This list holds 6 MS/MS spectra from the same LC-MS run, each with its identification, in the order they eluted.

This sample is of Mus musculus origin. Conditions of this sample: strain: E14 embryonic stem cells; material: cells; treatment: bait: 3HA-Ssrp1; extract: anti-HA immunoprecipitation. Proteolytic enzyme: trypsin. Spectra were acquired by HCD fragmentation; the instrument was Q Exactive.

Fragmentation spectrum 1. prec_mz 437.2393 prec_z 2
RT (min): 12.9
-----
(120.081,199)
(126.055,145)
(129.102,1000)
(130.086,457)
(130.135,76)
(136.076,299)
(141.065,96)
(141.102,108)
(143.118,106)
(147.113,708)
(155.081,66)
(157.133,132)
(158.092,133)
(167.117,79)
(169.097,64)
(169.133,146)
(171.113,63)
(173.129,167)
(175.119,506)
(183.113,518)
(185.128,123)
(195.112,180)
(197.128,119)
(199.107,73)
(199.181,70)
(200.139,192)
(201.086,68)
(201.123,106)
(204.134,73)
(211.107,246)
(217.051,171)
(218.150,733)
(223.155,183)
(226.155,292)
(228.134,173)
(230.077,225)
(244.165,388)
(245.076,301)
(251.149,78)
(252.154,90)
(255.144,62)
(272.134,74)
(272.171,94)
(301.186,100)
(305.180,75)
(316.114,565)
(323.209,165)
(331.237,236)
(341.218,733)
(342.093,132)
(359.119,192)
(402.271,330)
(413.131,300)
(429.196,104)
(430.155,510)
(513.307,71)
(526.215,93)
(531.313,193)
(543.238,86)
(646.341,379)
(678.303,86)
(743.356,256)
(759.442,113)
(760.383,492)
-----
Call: LNDEAIAK
Estimated confidence: confident, 99%
Molecular formula: C37H64N10O14
Source protein: Replication factor C subunit 1 (Rfc1, P35601)
Labelled peaks: 129.102 [y1-H2O], 218.150 [y2], 147.113 [y1], 316.114 [internal DEA], 430.155 [internal NDEA], 760.383 [y7], 130.086 [y1-NH3], 646.341 [y6], 402.271 [y4], 743.356 [y7-NH3], 211.107 [b2-NH3], 331.237 [y3], 531.313 [y5], 200.139 [a2], 359.119 [internal NDE], 228.134 [b2], 201.123 [y2-NH3], 429.196 [internal DEAI], 526.215 [b5-NH3], 543.238 [b5], 513.307 [y5-H2O]

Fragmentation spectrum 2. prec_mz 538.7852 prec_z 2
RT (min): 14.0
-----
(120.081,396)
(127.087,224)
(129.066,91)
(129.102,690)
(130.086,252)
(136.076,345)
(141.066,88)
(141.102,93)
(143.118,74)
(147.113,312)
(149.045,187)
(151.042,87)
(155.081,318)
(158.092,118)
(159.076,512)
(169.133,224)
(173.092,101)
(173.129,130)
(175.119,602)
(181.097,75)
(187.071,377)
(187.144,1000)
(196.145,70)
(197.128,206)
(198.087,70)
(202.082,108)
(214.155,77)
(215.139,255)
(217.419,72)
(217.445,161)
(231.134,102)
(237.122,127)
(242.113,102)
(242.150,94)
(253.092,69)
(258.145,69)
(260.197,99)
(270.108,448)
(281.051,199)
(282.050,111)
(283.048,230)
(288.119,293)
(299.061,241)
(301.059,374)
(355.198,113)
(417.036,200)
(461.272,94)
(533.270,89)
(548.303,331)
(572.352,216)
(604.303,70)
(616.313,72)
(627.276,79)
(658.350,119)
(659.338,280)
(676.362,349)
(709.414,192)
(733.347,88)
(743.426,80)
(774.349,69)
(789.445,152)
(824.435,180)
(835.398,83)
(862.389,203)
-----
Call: DATLQSSNLK
Estimated confidence: confident, 99%
Molecular formula: C44H77N13O18
Labelled peaks: 129.102 [y1-H2O], 159.076 [a2], 270.108 [b3-H2O], 187.071 [b2], 676.362 [y6], 548.303 [y5], 147.113 [y1], 288.119 [b3], 659.338 [y6-NH3], 130.086 [y1-NH3], 789.445 [y7], 658.350 [y6-H2O], 260.197 [y2], 461.272 [y4]

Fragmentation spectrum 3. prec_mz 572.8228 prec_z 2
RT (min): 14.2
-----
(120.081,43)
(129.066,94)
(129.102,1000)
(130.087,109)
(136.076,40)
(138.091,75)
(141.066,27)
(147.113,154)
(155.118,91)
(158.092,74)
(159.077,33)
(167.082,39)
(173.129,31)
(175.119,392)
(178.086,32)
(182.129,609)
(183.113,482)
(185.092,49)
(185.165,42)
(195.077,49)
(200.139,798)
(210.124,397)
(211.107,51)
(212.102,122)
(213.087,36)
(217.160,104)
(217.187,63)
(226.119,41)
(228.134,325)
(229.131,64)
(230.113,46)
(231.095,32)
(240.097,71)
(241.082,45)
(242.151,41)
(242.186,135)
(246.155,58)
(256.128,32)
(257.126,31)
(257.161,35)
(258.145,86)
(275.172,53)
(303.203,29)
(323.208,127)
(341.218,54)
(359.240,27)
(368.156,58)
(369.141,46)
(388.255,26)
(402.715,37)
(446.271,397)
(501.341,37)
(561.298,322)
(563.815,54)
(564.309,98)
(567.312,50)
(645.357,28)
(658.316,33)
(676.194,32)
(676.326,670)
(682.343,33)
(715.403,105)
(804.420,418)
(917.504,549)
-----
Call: QVLKDDSLAR
Estimated confidence: confident, 99%
Molecular formula: C48H85N15O17
Source protein: Inner nuclear membrane protein Man1 (Lemd3, Q9WU40)
Labelled peaks: 200.139 [a2], 676.326 [y6], 917.504 [y8], 804.420 [y7], 210.124 [b2-H2O], 446.271 [y4], 175.119 [y1], 228.134 [b2], 561.298 [y5], 242.186 [internal LK], 323.208 [b3-H2O], 564.309 [p-NH3 2+], 158.092 [y1-NH3], 229.131 [y2-NH3], 246.155 [y2], 341.218 [b3], 563.815 [p-H2O 2+], 211.107 [b2-NH3], 567.312 [b5-NH3], 402.715 [y7 2+], 658.316 [y6-H2O], 682.343 [b6-NH3], 359.240 [y3]

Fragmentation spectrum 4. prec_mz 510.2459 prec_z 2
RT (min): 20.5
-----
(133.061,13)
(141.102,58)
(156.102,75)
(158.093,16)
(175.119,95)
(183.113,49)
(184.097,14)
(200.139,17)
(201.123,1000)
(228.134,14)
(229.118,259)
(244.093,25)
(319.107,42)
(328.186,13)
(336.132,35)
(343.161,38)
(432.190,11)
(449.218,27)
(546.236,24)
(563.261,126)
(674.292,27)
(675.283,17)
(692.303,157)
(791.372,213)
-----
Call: DIVENIC[+58.0055]R
Estimated confidence: fairly confident, 90%
Source protein: Lamina-associated polypeptide 2, isoforms alpha/zeta (Tmpo, Q61033)
Labelled peaks: 201.123 [a2], 229.118 [b2], 791.372 [y6], 692.303 [y5], 563.261 [y4], 175.119 [y1], 319.107 [y2-NH3], 343.161 [internal VEN], 336.132 [y2], 674.292 [y5-H2O], 449.218 [y3], 244.093 [internal EN], 546.236 [y4-NH3], 675.283 [y5-NH3], 200.139 [internal NI-CO], 158.093 [y1-NH3], 228.134 [internal NI], 328.186 [b3], 432.190 [y3-NH3]

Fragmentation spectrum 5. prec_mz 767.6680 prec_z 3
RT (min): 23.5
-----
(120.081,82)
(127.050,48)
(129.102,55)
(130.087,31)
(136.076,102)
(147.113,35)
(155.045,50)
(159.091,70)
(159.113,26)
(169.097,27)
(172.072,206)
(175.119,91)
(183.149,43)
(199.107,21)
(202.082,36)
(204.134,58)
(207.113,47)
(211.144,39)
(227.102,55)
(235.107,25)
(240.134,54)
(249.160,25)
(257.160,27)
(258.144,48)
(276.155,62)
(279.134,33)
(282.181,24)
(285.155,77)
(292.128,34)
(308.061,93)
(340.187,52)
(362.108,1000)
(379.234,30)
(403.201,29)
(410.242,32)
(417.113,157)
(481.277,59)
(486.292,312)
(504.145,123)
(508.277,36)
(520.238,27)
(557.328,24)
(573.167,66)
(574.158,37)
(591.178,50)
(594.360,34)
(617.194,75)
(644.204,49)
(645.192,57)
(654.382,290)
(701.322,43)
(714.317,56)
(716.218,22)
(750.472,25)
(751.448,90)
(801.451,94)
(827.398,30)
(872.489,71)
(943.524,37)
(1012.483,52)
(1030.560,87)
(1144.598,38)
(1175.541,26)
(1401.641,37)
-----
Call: GNLYSFGC[+58.0055]PEYGQLGHNSDGK
Estimated confidence: fairly confident, 90%
Source protein: Protein RCC2 (Rcc2, Q8BK67)
Labelled peaks: 172.072 [b2], 136.076 [imm. Y], 120.081 [imm. F], 285.155 [b3], 204.134 [y2], 714.317 [y7], 129.102 [y1-H2O], 1012.483 [y10], 155.045 [b2-NH3], 701.322 [y13 2+], 1401.641 [y13], 147.113 [y1], 130.087 [y1-NH3], 827.398 [y8], 257.160 [a3], 520.238 [y5], 1175.541 [y11]

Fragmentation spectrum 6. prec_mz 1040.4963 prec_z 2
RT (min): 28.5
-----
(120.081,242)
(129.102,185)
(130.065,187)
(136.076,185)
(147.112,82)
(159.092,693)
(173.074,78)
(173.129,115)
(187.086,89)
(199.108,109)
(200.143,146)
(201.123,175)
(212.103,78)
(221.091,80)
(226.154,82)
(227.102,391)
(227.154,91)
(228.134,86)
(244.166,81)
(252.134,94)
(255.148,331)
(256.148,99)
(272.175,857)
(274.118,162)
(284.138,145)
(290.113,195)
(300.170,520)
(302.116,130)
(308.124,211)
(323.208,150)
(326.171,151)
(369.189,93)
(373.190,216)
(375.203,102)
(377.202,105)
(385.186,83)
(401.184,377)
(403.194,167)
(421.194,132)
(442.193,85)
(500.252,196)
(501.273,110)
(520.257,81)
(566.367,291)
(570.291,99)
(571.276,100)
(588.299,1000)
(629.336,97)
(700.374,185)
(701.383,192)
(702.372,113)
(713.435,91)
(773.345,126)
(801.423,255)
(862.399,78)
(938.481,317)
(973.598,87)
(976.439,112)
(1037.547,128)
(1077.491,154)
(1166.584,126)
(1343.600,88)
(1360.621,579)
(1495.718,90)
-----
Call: WLYGSLPWTNC[+58.0055]LPNTEK
Estimated confidence: fairly confident, 90%
Source protein: Serine/threonine-protein kinase VRK3 (Vrk3, Q8K3G5)
Labelled peaks: 588.299 [y5], 272.175 [a2], 159.092 [imm. W], 1360.621 [y11], 300.170 [b2], 308.124 [internal YGS], 290.113 [internal YGS-H2O], 701.383 [y6], 129.102 [y1-H2O], 136.076 [imm. Y], 201.123 [internal SL], 1077.491 [y9], 284.138 [internal PW], 173.129 [internal SL-CO], 976.439 [y8], 377.202 [y3], 571.276 [y5-NH3], 570.291 [y5-H2O], 1343.600 [y11-NH3], 442.193 [internal PNTE], 385.186 [internal PWT], 147.112 [y1], 520.257 [b4], 221.091 [internal YG], 212.103 [internal PN], 862.399 [y7]